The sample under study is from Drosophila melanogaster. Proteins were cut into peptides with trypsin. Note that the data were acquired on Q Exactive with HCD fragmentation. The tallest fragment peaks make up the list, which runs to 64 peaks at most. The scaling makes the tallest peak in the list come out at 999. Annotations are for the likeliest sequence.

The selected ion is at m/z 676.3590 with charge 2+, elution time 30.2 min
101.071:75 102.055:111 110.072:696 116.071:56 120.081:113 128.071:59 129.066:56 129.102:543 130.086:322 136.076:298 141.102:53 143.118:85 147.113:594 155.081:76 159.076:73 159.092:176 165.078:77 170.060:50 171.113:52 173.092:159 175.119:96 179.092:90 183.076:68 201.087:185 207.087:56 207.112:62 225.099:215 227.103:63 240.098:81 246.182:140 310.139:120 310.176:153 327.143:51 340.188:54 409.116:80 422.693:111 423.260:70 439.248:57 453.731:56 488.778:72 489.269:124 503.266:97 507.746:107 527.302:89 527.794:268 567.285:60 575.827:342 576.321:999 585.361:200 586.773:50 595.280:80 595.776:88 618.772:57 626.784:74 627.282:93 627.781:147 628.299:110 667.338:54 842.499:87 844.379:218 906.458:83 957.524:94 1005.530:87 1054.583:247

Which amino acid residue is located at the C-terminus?
Lysine, i.e. K.

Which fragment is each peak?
{"a1": 102.055, "y1-18": 129.102, "y1-17": 130.086, "y1": 147.113, "a2": 173.092, "b2-18": 183.076, "b2": 201.087, "y2": 246.182, "internal PPN(+0.98)": 310.139, "internal PEI": 340.188, "y9^2": 527.794, "y10^2": 576.321, "y5": 585.361, "y7": 842.499, "y8": 957.524, "y9": 1054.583}

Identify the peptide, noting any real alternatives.
EAPPN(+0.98)EKPEIVK
Certainty: 0.99

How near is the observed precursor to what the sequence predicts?
Calculation gives m/z 676.3588, hence an error of +0.3 ppm.